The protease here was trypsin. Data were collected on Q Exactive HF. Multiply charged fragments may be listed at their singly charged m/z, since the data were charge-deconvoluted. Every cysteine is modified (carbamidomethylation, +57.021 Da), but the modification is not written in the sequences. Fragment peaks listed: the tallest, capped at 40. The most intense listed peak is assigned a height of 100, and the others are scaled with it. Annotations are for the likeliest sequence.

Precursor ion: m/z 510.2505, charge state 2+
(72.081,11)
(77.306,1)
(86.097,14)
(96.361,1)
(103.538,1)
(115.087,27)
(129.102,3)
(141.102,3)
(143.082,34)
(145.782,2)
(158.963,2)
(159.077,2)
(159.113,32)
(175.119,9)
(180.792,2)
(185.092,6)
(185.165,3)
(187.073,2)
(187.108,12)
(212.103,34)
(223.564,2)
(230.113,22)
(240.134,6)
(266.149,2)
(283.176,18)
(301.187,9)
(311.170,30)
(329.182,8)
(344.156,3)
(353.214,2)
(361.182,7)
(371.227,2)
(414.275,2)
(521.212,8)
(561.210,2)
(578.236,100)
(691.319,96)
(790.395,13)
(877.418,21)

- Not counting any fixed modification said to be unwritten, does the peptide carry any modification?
  None.

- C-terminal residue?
  Arginine, written R.

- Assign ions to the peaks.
  175.119: y1
361.182: y3
521.212: y4
578.236: y5
691.319: y6
790.395: y7
877.418: y8
143.082: b2
230.113: b3
329.182: b4
344.156: y3-NH3
561.210: y5-NH3
212.103: b3-H2O
311.170: b4-H2O
115.087: a2
301.187: a4
159.077: int. AS
159.113: int. SV-CO
187.073: int. GE
187.108: int. SV
371.227: int. ASVI
72.081: imm. V
86.097: imm. L/I

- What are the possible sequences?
  AASVIGCGER, 0.99

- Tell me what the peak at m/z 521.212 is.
  The signal at m/z 521.212 corresponds to y4, namely the last 4 residues (CGER), charge 1+.

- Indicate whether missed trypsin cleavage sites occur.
  No missed cleavages.